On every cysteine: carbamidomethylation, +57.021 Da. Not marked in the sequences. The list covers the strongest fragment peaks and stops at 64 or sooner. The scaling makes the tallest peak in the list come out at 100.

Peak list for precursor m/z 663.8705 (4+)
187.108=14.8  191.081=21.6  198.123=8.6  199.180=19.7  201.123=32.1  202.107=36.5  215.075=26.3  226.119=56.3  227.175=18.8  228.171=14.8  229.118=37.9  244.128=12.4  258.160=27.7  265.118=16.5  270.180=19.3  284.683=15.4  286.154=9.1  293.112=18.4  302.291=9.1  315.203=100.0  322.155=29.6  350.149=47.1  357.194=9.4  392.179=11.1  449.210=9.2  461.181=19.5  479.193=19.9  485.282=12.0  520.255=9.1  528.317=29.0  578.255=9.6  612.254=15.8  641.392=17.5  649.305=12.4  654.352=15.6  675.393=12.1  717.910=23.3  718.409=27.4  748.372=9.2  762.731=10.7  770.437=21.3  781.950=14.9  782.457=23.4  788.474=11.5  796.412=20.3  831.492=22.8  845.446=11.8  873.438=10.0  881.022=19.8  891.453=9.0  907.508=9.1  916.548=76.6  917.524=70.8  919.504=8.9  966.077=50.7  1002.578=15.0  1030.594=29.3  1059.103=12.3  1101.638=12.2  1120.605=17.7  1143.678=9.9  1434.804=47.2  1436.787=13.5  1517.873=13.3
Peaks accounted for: y(3) +PAK = 315.203; y(6) +GGV = 528.317; y(7) +L = 641.392; y(8) +E = 770.437; y(9) +F = 917.524; y(10) +L = 1030.594; y(11) +I = 1143.678; y(14) +PGH = 1434.804; y(14)^2 = 717.910; y(15)^2 +K = 781.950; y(16)^2 +V = 831.492; y(17)^2 +V = 881.022; y(18)^2 +A = 916.548; y(19)^2 +V = 966.077; y(20)^2 +W = 1059.103; b(3) +GSV = 244.128; y(2)-17 = 201.123; b(3)-18 = 226.119; int(SV) = 187.108; int(IL-28) = 199.180; int(IL) = 227.175; int(VK) = 228.171; int(VE) = 229.118; int(WV-28) = 258.160; int(EY-28) = 265.118; int(VAV) = 270.180; int(WV) = 286.154; int(EY) = 293.112; int(YW-28) = 322.155; int(YW) = 350.149; int(WVA) = 357.194; int(VEY) = 392.179; int(EYW-18) = 461.181; int(EYW) = 479.193; int(YWVA) = 520.255; y(14)^2+i = 718.409; y(15)^2+i = 782.457
Call: GSVEYWVAVVKPGHILFELGGVPAK
Posterior probability: 0.99
Also possible: -
Mods: none
Chemical formula: C127H194N30O32
Mass error: +2.0 ppm
Matched intensity: 73%
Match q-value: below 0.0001
From protein: Large ribosomal subunit protein uL16c (rpl16, D1J745)
Organism: Ectocarpus siliculosus
Measured neutral mass: 2651.453 Da
Residues whose order the peaks leave open: G1-V3, E4-Y5, P12-H14, G20-V22, P23-K25

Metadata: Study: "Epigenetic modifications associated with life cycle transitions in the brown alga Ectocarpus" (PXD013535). Sample source (organism): Ectocarpus siliculosus. Histones acid-extracted from isolated nuclei, TCA-precipitated, separated on 14% SDS-PAGE; bands excised and digested with trypsin/LysC (or chymotrypsin, ArgC, elastase); nanoLC-MS/MS on Q Exactive HF-X or TripleTOF 6600, Mascot search. Digestion protease: trypsin. MS2 spectra: HCD, acquired on Q Exactive HF-X.